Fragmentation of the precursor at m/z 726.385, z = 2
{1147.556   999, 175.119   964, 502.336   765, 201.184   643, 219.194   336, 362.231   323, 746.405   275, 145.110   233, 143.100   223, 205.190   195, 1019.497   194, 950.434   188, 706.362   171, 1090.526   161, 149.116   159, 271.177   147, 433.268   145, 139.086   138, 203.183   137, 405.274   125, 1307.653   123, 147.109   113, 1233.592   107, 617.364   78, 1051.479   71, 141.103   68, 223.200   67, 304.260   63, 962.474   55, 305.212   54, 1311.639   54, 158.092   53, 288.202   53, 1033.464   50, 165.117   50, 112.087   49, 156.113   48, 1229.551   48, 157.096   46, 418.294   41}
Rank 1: (itraq8)-GAGTDEDTLIR
Assignment confidence: firm, 99%
Modified residues: an iTRAQ 8-plex tag on the N-terminus
Calculated mass: 1450.7570 Da
Cleavages seen: 9 of 10
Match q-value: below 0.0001
Order not shown by the fragments: T4-D5
Annotated peaks:
  112.087 imm. R-NH3
  158.092 y1-NH3
  175.119 y1
  271.177 y2-NH3
  288.202 y2
  305.212 intact tag
  362.231 b1
  405.274 a2
  433.268 b2
  502.336 y4
  617.364 y5
  706.362 b5
  746.405 y6
  950.434 b7
  962.474 y8
  1019.497 y9
  1033.464 b8-H2O
  1051.479 b8
  1090.526 y10

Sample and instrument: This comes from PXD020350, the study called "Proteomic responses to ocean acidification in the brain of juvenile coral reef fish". Sample origin: Acanthochromis polyacanthus. Sample conditions: material: whole brain; time: juvenile, 5 weeks old; extract: protein, tryptic peptides, SCX fractionated; mixed channels: control and elevated CO2 (short-term, long-term, inter-generational) for sensitive and tolerant parental phenotypes. Proteolytic enzyme: trypsin. Data acquired on Q Exactive HF.